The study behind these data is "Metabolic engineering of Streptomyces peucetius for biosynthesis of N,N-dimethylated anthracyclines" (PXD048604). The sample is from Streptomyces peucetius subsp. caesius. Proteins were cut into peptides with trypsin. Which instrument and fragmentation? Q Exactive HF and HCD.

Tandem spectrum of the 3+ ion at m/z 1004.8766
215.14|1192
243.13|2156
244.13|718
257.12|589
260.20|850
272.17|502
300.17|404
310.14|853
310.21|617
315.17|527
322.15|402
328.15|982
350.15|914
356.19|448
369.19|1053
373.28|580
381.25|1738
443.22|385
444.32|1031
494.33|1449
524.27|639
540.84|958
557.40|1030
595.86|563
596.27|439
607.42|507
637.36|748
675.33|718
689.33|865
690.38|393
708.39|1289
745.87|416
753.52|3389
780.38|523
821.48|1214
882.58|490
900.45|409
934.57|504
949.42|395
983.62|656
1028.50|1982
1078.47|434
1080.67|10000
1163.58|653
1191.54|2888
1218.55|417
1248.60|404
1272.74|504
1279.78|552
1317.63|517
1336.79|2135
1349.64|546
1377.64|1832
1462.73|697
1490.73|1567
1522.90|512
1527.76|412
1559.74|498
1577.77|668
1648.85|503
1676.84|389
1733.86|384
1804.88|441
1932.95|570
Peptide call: IEVDSERAQYWLSVGAQPTEPVLAILK (prob. 0.99)
Chemical formula: C137H218N34O42
Mass error: +3.7 ppm
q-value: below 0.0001
Protein: Small ribosomal subunit protein bS16 (rpsP, A0ABY6ICD4)
Location: 49-75
Species: Streptomyces peucetius
Neutral mass: 3011.608 Da
Order not shown by the fragments: I1-E2, V3-A8, Y10-W11, P21-V22, L26-K27
Explained peaks: y2 260.20 | y3 373.28 | y4 444.32 | y5 557.40 | y7 753.52 | y8 882.58 | y9 983.62 | y10 1080.67 | y10(2+) 540.84 | y12 1279.78 | y13 1336.79 | y15 1522.90 | b2 243.13 | b8 900.45 | b9 1028.50 | b11 1377.64 | b11(2+) 689.33 | b12 1490.73 | b12(2+) 745.87 | b13 1577.77 | b14 1676.84 | b15 1733.86 | b16 1804.88 | b17 1932.95 | y11-H2O(2+) 595.86 | b13-H2O 1559.74 | b13-H2O(2+) 780.38 | a2 215.14 | a11 1349.64 | a12 1462.73 | int. SVG 244.13 | int. GAQ 257.12 | int. WL-CO 272.17 | int. WL 300.17 | int. PTE-H2O 310.14 | int. PVL 310.21 | int. SVGA 315.17 | int. YW-CO 322.15 | int. PTE 328.15 | int. YW 350.15 | int. VGAQ 356.19 | int. PVLA 381.25 | int. PVLAI 494.33 | int. PTEPV 524.27 | int. PVLAIL 607.42 | int. PTEPVL 637.36